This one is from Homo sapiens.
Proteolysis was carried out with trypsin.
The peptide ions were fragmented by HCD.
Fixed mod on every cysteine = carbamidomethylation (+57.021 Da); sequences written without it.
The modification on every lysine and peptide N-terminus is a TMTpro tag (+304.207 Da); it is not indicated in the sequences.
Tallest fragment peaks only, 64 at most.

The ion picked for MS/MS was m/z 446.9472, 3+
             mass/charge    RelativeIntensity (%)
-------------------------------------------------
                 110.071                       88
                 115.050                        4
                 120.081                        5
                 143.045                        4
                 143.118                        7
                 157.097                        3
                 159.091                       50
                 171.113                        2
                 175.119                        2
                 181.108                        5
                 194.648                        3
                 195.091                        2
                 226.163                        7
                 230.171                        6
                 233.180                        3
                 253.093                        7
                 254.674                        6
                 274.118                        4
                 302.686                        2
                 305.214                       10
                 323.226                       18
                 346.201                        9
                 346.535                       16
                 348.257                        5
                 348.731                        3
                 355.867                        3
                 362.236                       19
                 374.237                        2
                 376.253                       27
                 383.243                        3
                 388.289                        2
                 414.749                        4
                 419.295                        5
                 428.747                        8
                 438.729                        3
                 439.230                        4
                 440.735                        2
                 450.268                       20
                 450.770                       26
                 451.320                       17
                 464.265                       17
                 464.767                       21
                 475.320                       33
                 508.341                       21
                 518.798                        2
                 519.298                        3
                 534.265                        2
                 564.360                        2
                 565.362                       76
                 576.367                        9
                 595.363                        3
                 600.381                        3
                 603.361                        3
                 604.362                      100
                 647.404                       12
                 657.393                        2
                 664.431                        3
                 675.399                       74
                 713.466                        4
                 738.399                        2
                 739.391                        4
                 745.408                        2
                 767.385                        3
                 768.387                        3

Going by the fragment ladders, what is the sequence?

With m/z 446.9472 and charge 3+, the precursor has a neutral mass of 1337.820 Da.

y ladder from the C-terminus, baseline water + proton = 19.018:
y1 451.320: +432.302 = K(+304.21)
y2 508.341: +57.021 = G
y3 565.362: +57.021 = G
y4 664.431: +99.069 = V
From the final y ion to the whole peptide (MH+): 674.40 = a gap of unknown composition

Starting from a proton (1.007), the b series reads from the N-terminus:
b1 362.236: +361.229 = G with the terminal +304.21
b2 475.320: +113.084 = L/I
b3 604.362: +129.042 = E
b4 675.399: +71.037 = A

The spectrum is assigned to GIEAVGGK, calculated mass 1337.816 Da. The masses do not tell L from I, so that choice is not read from the ladders.

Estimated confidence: 99%
Assignments: 115.050 = int GG; 143.118 = int AV-CO; 157.097 = int VG; 171.113 = int AV; 226.163 = y1^2; 254.674 = y2^2; 305.214 = tag ion; 362.236 = b1; 451.320 = y1; 475.320 = b2; 508.341 = y2; 565.362 = y3; 576.367 = a3; 604.362 = b3; 647.404 = y4-NH3; 657.393 = b4-H2O; 664.431 = y4; 675.399 = b4